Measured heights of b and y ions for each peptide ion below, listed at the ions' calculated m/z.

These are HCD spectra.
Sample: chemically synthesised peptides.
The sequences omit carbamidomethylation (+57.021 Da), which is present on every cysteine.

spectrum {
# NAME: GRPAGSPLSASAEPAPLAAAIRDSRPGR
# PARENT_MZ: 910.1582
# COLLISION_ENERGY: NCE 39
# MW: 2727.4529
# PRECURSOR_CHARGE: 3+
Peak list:
175.119   69 <y1>
214.130   55 <b2>
286.667   12 <y5++>
312.167   38 <b7++>
329.193   58 <y3>
412.225   16 <b9++>
439.241   16 <b5>
491.259   11 <b11++>
526.273   30 <b6>
572.326   52 <y5>
591.299   18 <b13++>
687.353   12 <y6>
736.410   32 <b8>
774.442   33 <y15++>
823.442   20 <b9>
894.479   20 <b10>
953.516   16 <y19++>
997.032   22 <y20++>
1021.561   23 <b22++>
1052.548   26 <b12>
1079.074   81 <b23++>
1181.591   100 <b13>
1258.172   18 <y26++>
1349.681   45 <b15>
}

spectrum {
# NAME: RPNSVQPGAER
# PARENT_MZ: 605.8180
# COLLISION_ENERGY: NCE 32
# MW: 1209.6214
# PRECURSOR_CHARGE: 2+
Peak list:
175.119   100 <y1>
254.161   7 <b2>
304.162   7 <y2>
418.722   7 <b8++>
527.767   8 <y10++>
529.273   24 <y5>
554.305   16 <b5>
682.363   72 <b6>
756.400   7 <y7>
836.437   10 <b8>
843.432   9 <y8>
907.474   20 <b9>
957.475   11 <y9>
1036.517   58 <b10>
1054.528   69 <y10>
}

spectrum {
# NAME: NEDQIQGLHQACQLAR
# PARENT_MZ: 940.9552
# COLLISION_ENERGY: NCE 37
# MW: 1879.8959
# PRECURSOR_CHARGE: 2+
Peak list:
175.119   25 <y1>
244.093   100 <b2>
246.156   13 <y2>
359.120   35 <b3>
359.240   8 <y3>
487.178   37 <b4>
647.329   20 <y5>
718.366   38 <y6>
785.342   8 <b7>
846.425   45 <y7>
983.484   74 <y8>
1035.485   8 <b9>
1096.568   12 <y9>
1153.589   69 <y10>
1281.648   45 <y11>
1394.732   12 <y12>
}

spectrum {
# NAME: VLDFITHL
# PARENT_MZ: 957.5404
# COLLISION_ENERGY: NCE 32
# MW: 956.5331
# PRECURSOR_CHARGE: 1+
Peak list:
213.160   19 <b2>
269.161   100 <y2>
328.187   74 <b3>
370.208   67 <y3>
475.255   29 <b4>
483.293   9 <y4>
588.339   6 <b5>
630.361   11 <y5>
689.387   8 <b6>
745.388   9 <y6>
826.446   14 <b7>
}

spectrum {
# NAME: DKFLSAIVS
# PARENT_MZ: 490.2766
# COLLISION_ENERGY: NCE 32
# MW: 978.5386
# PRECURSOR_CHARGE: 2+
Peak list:
106.050   33 <y1>
205.118   78 <y2>
244.129   12 <b2>
318.202   2 <y3>
388.221   1 <b7++>
391.198   14 <b3>
504.282   19 <b4>
591.314   7 <b5>
662.351   100 <b6>
775.435   69 <b7>
874.503   3 <b8>
}